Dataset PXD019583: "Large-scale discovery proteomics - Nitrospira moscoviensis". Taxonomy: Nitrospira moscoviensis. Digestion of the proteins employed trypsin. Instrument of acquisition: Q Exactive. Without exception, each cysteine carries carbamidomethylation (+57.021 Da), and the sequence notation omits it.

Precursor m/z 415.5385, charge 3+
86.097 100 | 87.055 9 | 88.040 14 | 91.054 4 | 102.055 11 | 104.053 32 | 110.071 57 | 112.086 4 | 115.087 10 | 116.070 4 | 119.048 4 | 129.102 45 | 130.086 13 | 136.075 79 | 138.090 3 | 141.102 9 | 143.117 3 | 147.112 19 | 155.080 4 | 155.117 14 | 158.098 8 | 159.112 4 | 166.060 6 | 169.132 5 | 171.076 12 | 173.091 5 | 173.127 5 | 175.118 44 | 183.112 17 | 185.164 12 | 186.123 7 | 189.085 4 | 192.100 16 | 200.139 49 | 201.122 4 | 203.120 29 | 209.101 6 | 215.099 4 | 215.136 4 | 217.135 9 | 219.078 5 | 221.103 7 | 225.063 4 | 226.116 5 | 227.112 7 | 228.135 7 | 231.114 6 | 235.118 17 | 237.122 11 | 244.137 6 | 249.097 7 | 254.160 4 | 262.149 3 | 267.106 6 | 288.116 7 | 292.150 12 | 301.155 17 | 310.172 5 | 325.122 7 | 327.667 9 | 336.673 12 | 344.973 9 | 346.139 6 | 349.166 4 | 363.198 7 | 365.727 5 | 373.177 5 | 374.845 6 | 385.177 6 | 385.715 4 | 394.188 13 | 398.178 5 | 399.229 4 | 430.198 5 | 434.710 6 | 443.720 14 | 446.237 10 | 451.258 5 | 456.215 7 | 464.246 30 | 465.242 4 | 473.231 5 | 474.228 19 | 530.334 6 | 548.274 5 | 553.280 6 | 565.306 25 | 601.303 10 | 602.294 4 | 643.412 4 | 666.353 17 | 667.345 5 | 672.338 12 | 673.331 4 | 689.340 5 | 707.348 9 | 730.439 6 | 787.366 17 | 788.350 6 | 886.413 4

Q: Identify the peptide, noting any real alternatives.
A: NLMVDAHTTSR
Assignment confidence: high

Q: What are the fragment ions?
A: 175.118 y1; 262.149 y2; 363.198 y3; 464.246 y4; 601.303 y5; 301.155 y5^2; 672.338 y6; 336.673 y6^2; 787.366 y7; 394.188 y7^2; 443.720 y8^2; 228.135 b2; 244.137 y2-H2O; 446.237 y4-H2O; 292.150 y5-H2O^2; 327.667 y6-H2O^2; 385.177 y7-H2O^2; 434.710 y8-H2O^2; 87.055 a1; 200.139 a2; 171.076 internal TS-H2O; 189.085 internal TS; 203.120 internal MV-CO; 209.101 internal AH; 231.114 internal MV; 346.139 internal MVD; 86.097 Imm-L/I; 88.040 Imm-D; 104.053 Imm-M; 110.071 Imm-H; 112.086 Imm-R-NH3

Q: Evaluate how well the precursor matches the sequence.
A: The calculated value is m/z 415.5399, and the resulting error is -3.4 ppm.

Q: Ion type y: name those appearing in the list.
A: y1, y2, y3, y4, y5, y6, y7 and y8.

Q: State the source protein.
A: Pyrophosphate--fructose 6-phosphate 1-phosphotransferase (pfp, A0A0K2GGX4), residues 164 to 174.

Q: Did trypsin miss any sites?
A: Count: 0.